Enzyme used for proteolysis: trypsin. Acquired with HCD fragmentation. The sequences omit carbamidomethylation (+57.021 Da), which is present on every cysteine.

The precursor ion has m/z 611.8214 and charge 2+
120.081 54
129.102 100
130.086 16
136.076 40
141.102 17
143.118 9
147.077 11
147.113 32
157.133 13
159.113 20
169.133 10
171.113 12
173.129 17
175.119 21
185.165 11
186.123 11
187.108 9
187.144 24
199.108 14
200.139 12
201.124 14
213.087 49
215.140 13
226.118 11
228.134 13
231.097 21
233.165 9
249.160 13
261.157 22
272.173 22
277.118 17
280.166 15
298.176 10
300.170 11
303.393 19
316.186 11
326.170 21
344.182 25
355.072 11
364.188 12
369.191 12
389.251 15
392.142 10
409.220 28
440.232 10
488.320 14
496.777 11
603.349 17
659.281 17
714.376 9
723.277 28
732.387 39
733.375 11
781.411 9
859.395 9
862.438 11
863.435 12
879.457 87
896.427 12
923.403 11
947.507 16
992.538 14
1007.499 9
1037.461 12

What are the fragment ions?
* 147.113 = y1
* 261.157 = y2
* 389.251 = y3
* 488.320 = y4
* 603.349 = y5
* 732.387 = y6
* 879.457 = y7
* 440.232 = y7^2
* 992.538 = y8
* 496.777 = y8^2
* 231.097 = b2
* 344.182 = b3
* 129.102 = y1-H2O
* 130.086 = y1-NH3
* 714.376 = y6-H2O
* 862.438 = y7-NH3
* 213.087 = b2-H2O
* 326.170 = b3-H2O
* 316.186 = a3
* 120.081 = F immonium
* 863.435 = y7-NH3 13C

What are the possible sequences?
(+42.01)-STLFEDVKNK
Posterior probability: 0.99

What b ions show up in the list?
b2 and b3.

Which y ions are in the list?
y1, y2, y3, y4, y5, y6, y7 and y8.

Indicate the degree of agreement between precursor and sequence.
Calculated m/z 611.8193 implies an error of +3.4 ppm.

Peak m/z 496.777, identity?
m/z 496.777 is assigned as y8^2, that is, the last 8 residues (LFEDVKNK), charge 2+.